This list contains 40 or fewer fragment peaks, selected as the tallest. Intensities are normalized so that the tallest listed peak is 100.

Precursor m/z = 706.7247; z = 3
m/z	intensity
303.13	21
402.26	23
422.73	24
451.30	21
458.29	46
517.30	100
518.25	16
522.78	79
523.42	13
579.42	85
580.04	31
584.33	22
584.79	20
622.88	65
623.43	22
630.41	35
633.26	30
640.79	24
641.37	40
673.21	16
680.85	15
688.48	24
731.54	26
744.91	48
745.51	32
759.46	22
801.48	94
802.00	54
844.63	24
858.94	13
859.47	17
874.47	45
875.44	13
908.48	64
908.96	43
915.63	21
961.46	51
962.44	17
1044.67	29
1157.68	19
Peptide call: [+304.2071]-LLAEIAELSDEIDVQR
Reliability: 99%
Formula: C86[13C]7H157N21[15N]2O32; Calculated monoisotopic mass: 2117.1541 Da; Precursor error: -0.8 ppm; Intensity explained: 60%; Cleavages seen: 11 of 15; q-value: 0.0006; Taxon: Streptomyces formicae; Observed mass: 2117.152 Da; Cleavage: one end was not made by the enzyme
Labelled peaks:
y4: 517.30
b12++: 801.48
b8++: 579.42
b9++: 622.88
b14++: 908.48
y8: 961.46
b11++: 744.91
y7: 874.47
y5: 630.41
b7: 1044.67
b4: 731.54
b5: 844.63
y3: 402.26
y6: 759.46
y2: 303.13
b6: 915.63
b8: 1157.68
y8 isotope: 962.44
y4 isotope: 518.25
b10++: 680.85
y7 isotope: 875.44
b13++: 858.94

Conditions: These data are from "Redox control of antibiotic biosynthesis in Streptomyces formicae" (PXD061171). In terms of species, the sample is from Streptomyces formicae. Recorded for this sample: material: whole-cell biomass; medium: SFM agar; time: 5 days growth. Protease: trypsin. Fragmentation: CID; instrument: Orbitrap Eclipse. The fragment scans are low resolution (about ±0.5 m/z).